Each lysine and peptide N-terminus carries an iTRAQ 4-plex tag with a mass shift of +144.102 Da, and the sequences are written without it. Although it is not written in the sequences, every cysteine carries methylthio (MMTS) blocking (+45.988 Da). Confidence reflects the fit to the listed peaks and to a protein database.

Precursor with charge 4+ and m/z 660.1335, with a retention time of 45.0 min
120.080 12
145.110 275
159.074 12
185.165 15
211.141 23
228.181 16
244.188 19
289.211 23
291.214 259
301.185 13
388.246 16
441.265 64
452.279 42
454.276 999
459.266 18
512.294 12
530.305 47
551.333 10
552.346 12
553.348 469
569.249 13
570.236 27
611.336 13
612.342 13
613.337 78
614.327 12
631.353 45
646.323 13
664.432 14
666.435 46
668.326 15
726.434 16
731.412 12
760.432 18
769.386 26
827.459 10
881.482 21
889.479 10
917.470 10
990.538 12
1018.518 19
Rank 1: VNTATITGTLKDEEPLIVYK
P(correct): 90%
Not ruled out: n/a
Intensity explained: 85%; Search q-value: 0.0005; Protein: FAS1 domain-containing protein (COLO4_05357, A0A1R3KR80); Observed mass: 2636.505 Da; Residues whose order the peaks leave open: V1-T3, I6-E14, P15-L16
Fragment matches:
120.080 12 ?
145.110 275 intact tag
159.074 12 int. TG
185.165 15 ?
211.141 23 ?
228.181 16 ?
244.188 19 ?
289.211 23 ?
291.214 259 y1
301.185 13 ?
388.246 16 ?
441.265 64 b3-H2O
452.279 42 ?
454.276 999 y2
459.266 18 b3
512.294 12 b4-H2O
530.305 47 b4
551.333 10 ?
552.346 12 ?
553.348 469 y3
569.249 13 ?
570.236 27 ?
611.336 13 ?
612.342 13 ?
613.337 78 b5-H2O
614.327 12 b5-NH3
631.353 45 b5
646.323 13 ?
664.432 14 ?
666.435 46 y4
668.326 15 ?
726.434 16 b6-H2O
731.412 12 ?
760.432 18 ?
769.386 26 ?
827.459 10 b7-H2O
881.482 21 b14(2+)
889.479 10 ?
917.470 10 ?
990.538 12 ?
1018.518 19 ?

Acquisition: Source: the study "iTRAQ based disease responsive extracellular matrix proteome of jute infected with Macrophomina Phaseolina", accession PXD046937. In terms of species, the sample is from Corchorus olitorius. Recorded for this sample: run type: fraction series; material: seedling extracellular matrix; extract: CaCl2-extracted cell wall proteins; itraq mix: uninfected control (114), Macrophomina phaseolina infected 24 h (115), 48 h (116), 96 h (117); fraction: SCX fraction 3. For digestion, trypsin was used. The instrument used was TripleTOF 6600.